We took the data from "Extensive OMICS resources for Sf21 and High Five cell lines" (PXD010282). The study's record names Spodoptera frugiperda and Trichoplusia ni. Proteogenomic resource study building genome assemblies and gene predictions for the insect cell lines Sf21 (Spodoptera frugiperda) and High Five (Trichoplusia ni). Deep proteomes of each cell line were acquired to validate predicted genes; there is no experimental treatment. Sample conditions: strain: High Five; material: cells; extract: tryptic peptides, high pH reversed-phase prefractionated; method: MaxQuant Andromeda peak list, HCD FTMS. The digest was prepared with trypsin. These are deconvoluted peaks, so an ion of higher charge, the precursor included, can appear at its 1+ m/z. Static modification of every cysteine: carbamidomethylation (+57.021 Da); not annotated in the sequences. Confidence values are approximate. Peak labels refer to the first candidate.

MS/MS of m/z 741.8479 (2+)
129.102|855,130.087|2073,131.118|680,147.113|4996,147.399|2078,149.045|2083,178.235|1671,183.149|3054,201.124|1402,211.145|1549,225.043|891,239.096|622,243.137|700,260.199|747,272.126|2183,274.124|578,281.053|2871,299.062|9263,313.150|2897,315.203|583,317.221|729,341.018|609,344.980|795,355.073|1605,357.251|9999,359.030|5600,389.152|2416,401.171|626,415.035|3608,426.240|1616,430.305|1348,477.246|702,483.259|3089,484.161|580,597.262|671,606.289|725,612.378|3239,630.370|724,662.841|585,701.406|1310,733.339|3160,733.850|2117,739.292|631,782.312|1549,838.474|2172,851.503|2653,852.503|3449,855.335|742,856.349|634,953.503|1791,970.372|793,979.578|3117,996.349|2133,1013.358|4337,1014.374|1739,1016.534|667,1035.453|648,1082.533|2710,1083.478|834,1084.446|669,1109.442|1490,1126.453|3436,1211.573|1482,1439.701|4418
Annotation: 147.113 is y1 +K, 260.199 is y2 +I, 357.251 is y3 +P, 630.370 is y5 +CI, 701.406 is y6 +A, 838.474 is y7 +H, 953.503 is y8 +D, 477.246 is y8^2, 1082.533 is y9 +E, 1211.573 is y10 +E, 606.289 is y10^2, 662.841 is y11^2 +L, 272.126 is b2 +(carb)-DL, 401.171 is b3 +E, 782.312 is b6 +EDH, 1013.358 is b8 +AC, 1126.453 is b9 +I, 129.102 is y1-18, 130.087 is y1-17, 733.339 is precursor-17^2, 484.161 is internal DHAC
Suggested sequence: (carb)-DLEEDHACIPIK (medium)